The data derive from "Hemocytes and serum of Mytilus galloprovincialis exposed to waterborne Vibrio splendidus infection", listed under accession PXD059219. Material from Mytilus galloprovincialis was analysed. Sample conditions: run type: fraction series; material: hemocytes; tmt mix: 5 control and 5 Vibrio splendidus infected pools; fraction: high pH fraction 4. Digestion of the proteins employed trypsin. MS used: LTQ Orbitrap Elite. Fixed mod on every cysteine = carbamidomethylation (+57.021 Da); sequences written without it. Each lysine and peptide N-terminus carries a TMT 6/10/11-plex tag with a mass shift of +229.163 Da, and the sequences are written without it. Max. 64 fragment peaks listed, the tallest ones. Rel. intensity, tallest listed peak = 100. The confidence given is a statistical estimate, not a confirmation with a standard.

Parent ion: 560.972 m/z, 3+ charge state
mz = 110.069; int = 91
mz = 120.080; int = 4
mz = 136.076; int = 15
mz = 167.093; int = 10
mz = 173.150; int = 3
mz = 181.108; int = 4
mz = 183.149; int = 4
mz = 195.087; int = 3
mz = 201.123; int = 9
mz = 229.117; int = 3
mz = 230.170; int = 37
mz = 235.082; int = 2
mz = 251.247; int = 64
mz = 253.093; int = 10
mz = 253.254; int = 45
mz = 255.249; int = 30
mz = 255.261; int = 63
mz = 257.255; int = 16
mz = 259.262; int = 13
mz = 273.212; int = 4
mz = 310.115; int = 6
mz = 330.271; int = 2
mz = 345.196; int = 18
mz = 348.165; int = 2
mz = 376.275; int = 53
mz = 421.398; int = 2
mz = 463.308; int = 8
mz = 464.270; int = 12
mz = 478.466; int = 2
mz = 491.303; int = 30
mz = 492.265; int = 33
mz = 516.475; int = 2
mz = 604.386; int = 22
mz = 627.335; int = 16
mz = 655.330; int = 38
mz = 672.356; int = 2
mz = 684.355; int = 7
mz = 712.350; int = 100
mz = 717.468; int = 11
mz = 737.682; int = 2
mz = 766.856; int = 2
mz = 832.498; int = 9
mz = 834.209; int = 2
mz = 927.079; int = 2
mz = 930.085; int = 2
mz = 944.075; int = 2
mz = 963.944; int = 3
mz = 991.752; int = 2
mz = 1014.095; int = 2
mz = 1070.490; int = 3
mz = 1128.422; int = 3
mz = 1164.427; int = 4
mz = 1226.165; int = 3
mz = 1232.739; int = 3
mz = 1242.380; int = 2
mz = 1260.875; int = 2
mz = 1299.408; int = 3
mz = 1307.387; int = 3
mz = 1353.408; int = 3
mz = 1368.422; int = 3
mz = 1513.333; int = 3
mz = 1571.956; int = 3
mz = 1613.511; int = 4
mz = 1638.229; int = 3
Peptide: DFYGHDLIDK
Estimated confidence: high, 99%
Next best: none
Formula: C72[13C]8H119N15[15N]2O22
Calculated monoisotopic mass: 1679.8925 Da
Protein match: Gastric intrinsic factor (MGAL_10B052273, A0A8B6DXW2)
Organism: Mytilus galloprovincialis
Order not fixed by the main ion series: none
Identified fragments:
mz = 110.069; int = 91; id = Imm-H
mz = 120.080; int = 4; id = Imm-F
mz = 136.076; int = 15; id = Imm-Y
mz = 167.093; int = 10; id = internal GH-CO
mz = 173.150; int = 3; id = ?
mz = 181.108; int = 4; id = ?
mz = 183.149; int = 4; id = ?
mz = 195.087; int = 3; id = internal GH
mz = 201.123; int = 9; id = internal DL-CO
mz = 229.117; int = 3; id = internal DL
mz = 230.170; int = 37; id = tag ion
mz = 235.082; int = 2; id = ?
mz = 251.247; int = 64; id = ?
mz = 253.093; int = 10; id = internal HD
mz = 253.254; int = 45; id = ?
mz = 255.249; int = 30; id = ?
mz = 255.261; int = 63; id = ?
mz = 257.255; int = 16; id = ?
mz = 259.262; int = 13; id = ?
mz = 273.212; int = 4; id = ?
mz = 310.115; int = 6; id = internal GHD
mz = 330.271; int = 2; id = ?
mz = 345.196; int = 18; id = b1
mz = 348.165; int = 2; id = ?
mz = 376.275; int = 53; id = y1
mz = 421.398; int = 2; id = ?
mz = 463.308; int = 8; id = ?
mz = 464.270; int = 12; id = a2
mz = 478.466; int = 2; id = ?
mz = 491.303; int = 30; id = y2
mz = 492.265; int = 33; id = b2
mz = 516.475; int = 2; id = ?
mz = 604.386; int = 22; id = y3
mz = 627.335; int = 16; id = a3
mz = 655.330; int = 38; id = b3
mz = 672.356; int = 2; id = ?
mz = 684.355; int = 7; id = a4
mz = 712.350; int = 100; id = b4
mz = 717.468; int = 11; id = y4
mz = 737.682; int = 2; id = ?
mz = 766.856; int = 2; id = ?
mz = 832.498; int = 9; id = y5
mz = 834.209; int = 2; id = ?
mz = 927.079; int = 2; id = ?
mz = 930.085; int = 2; id = ?
mz = 944.075; int = 2; id = ?
mz = 963.944; int = 3; id = ?
mz = 991.752; int = 2; id = ?
mz = 1014.095; int = 2; id = ?
mz = 1070.490; int = 3; id = ?
mz = 1128.422; int = 3; id = ?
mz = 1164.427; int = 4; id = ?
mz = 1226.165; int = 3; id = ?
mz = 1232.739; int = 3; id = ?
mz = 1242.380; int = 2; id = ?
mz = 1260.875; int = 2; id = ?
mz = 1299.408; int = 3; id = ?
mz = 1307.387; int = 3; id = ?
mz = 1353.408; int = 3; id = ?
mz = 1368.422; int = 3; id = ?
mz = 1513.333; int = 3; id = ?
mz = 1571.956; int = 3; id = ?
mz = 1613.511; int = 4; id = ?
mz = 1638.229; int = 3; id = ?